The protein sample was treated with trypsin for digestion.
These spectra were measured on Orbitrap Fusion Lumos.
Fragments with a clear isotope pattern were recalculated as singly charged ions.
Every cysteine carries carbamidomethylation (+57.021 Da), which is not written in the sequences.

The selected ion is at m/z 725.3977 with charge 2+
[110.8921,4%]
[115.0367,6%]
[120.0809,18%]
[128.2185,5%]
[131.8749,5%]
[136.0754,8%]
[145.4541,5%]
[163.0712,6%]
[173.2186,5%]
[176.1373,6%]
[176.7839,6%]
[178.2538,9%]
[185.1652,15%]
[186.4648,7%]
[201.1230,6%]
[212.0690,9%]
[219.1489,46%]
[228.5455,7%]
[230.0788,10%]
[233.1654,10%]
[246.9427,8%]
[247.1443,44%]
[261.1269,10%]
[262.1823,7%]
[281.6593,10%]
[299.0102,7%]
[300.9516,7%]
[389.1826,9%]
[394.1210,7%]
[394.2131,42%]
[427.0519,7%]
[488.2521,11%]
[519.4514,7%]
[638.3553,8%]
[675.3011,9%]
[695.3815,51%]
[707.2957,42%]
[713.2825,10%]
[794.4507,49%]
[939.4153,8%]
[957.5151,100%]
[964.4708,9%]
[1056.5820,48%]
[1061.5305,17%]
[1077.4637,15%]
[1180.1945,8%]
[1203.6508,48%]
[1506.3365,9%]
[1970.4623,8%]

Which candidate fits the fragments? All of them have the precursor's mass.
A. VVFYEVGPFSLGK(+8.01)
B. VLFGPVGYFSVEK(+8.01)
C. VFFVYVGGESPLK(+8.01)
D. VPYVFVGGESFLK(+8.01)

C, which is VFFVYVGGESPLK(+8.01). Totals of matched b and y ions: 0 for A, 0 for B, 8 for C and 0 for D.

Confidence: secure, 99%
Ions assigned: 957.5151 (y9); 695.3815 (y7); 794.4507 (y8); 1203.6508 (y11); 1056.5820 (y10); 219.1489 (a2); 247.1443 (b2); 394.2131 (b3); 120.0809 (imm F); 638.3553 (y6); 136.0754 (imm Y)